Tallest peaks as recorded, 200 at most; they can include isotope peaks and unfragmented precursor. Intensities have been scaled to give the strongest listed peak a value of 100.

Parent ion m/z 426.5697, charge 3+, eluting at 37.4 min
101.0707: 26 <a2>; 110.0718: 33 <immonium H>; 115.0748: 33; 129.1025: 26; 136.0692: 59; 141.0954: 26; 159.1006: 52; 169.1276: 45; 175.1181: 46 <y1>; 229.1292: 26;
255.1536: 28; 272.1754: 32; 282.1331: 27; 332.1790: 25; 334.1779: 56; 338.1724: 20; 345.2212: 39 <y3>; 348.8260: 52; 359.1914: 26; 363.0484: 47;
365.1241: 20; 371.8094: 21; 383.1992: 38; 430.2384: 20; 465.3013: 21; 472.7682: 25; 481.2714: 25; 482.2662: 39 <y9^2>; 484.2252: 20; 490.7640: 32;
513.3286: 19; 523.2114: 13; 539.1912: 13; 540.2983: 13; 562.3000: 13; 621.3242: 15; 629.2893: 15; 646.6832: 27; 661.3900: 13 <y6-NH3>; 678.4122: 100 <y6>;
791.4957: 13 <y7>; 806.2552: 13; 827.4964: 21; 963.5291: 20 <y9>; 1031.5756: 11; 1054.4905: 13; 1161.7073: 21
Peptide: GASVDGIPVHAVR
Confidence in the match: high
Alternatives: nothing close
Modifications: none
Formula: C55H92N18O17
Monoisotopic mass: 1276.6888 Da
Precursor mass error: -1.2 ppm
Explained intensity: 25%
Bond coverage: 5 of 12
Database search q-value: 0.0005
From protein: 4-hydroxy-tetrahydrodipicolinate reductase (dapB, P40110)
Location: 178-190
Precursor neutral mass: 1276.687 Da
Order not shown by the fragments: G1-V4, D5-G6, P8-H10, A11-V12

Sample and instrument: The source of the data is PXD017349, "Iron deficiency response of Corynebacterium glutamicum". Material from Corynebacterium glutamicum ATCC 13032 was analysed. Recorded for this sample: strain: ATCC 13032; genotype: wild type; material: cells; medium: glucose minimal medium; time: late exponential phase; treatment: regular iron; dose: 36 µM iron. Proteolysis was carried out with trypsin. Mass spectrometer used: TripleTOF 6600.